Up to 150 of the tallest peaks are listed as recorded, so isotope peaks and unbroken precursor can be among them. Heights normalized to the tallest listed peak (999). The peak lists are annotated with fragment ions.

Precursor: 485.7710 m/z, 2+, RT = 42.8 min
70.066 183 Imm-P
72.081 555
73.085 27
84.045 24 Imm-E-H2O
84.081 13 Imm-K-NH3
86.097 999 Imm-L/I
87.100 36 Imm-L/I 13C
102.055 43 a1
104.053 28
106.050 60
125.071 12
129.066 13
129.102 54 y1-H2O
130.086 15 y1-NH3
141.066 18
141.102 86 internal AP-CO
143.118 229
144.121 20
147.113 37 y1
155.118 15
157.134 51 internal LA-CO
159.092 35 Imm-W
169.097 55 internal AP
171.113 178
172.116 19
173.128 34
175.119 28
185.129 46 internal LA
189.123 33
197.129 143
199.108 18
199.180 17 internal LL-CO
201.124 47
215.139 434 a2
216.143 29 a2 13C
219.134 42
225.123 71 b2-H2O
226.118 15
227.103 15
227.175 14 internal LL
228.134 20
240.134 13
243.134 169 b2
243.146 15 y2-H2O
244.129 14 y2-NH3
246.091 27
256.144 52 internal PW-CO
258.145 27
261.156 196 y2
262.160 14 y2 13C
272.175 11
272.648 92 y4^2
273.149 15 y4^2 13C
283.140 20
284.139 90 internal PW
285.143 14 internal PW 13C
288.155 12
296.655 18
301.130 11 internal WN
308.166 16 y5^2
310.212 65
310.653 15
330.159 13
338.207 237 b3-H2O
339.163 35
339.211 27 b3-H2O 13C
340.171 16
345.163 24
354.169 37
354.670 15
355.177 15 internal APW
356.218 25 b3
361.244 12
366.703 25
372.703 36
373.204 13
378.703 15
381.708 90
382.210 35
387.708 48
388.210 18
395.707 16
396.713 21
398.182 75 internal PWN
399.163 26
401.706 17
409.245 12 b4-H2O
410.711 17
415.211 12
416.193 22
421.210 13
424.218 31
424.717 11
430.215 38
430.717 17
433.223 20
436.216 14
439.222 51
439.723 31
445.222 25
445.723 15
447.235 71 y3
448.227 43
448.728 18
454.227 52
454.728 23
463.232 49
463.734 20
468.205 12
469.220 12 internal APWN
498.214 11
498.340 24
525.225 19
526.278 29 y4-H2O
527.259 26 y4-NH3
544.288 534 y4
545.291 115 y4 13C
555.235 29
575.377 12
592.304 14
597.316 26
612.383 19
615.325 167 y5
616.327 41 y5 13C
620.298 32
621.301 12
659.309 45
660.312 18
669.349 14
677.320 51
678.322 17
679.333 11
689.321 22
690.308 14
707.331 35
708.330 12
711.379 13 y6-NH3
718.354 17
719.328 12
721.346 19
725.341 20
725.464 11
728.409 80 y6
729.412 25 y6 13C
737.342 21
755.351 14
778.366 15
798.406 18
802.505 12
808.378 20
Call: ELLAPWNK
How sure: 0.99
Competing matches: none in contention
Mods: none; Calculated mass: 969.5284 Da; Explained intensity: 56%; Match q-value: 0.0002; Protein: Slr1507 protein (slr1507, P73947); Organism: Synechocystis sp.; Observed mass: 969.527 Da; Residues the ladder does not order: E1-L2

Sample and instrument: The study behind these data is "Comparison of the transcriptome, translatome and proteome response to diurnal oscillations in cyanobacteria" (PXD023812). The sample was sourced from Synechocystis sp. PCC 6803 substr. GT-I. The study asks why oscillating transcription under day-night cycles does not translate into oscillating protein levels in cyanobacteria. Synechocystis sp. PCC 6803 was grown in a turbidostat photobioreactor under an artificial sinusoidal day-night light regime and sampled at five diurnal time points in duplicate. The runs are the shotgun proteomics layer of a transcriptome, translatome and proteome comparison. Conditions of this sample: strain: PCC 6803 substrain GT-I; material: cells; medium: BG-11; setting: turbidostat photobioreactor, artificial day-night light regime, 7% CO2. The proteins had been digested by trypsin. Acquisition: HCD on Q Exactive HF.